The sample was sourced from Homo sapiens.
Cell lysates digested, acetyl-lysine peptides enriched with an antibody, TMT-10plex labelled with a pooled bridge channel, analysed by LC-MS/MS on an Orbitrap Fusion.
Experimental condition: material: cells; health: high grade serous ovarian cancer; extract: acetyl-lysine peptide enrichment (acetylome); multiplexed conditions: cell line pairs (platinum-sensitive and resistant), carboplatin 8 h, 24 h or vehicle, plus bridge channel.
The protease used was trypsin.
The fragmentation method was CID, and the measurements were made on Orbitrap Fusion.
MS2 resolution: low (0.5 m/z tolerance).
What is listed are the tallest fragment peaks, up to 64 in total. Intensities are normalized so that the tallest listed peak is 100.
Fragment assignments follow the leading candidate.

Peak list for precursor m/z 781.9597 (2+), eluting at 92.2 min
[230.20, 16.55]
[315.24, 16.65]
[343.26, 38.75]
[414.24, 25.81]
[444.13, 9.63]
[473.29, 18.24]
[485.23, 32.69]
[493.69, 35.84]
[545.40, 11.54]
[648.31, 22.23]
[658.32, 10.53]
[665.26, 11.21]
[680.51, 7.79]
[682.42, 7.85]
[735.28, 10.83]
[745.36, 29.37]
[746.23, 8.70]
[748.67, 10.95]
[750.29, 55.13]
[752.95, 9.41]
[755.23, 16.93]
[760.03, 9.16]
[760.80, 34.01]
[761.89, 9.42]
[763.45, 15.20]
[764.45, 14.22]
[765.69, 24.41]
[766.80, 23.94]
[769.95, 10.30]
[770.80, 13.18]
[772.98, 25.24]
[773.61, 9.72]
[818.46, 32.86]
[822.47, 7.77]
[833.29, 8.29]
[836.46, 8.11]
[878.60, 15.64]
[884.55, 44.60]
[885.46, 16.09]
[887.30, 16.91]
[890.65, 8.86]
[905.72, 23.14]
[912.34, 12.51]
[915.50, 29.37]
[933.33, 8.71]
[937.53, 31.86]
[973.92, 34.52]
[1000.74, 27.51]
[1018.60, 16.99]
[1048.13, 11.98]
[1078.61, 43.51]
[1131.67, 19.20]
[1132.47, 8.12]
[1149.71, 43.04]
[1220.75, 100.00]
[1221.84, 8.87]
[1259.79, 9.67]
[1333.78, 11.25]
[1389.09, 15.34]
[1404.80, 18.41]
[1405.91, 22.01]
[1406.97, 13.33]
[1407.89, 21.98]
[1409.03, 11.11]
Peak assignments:
315.24 a1
343.26 b1
414.24 b2
485.23 b3
545.40 y4
648.31 b4
658.32 y5
745.36 y6
746.23 y6+i
772.98 parent-H2O^2
818.46 b5
915.50 y7
1018.60 b7
1078.61 y8
1131.67 b8
1132.47 b8+i
1149.71 y9
1220.75 y10
1221.84 y10+i
1259.79 b9
Top candidate: [TMT6plex]-IAAYK[Acetyl]SILQER
Assignment confidence: almost certain, 99%
Molecular formula: C68[13C]4H120N17[15N]O20
Monoisotopic mass: 1561.9031 Da
Precursor error: +1.1 ppm
Backbone bonds with an ion: 9 of 10
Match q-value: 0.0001
Taxon: Homo sapiens
Precursor neutral mass: 1561.905 Da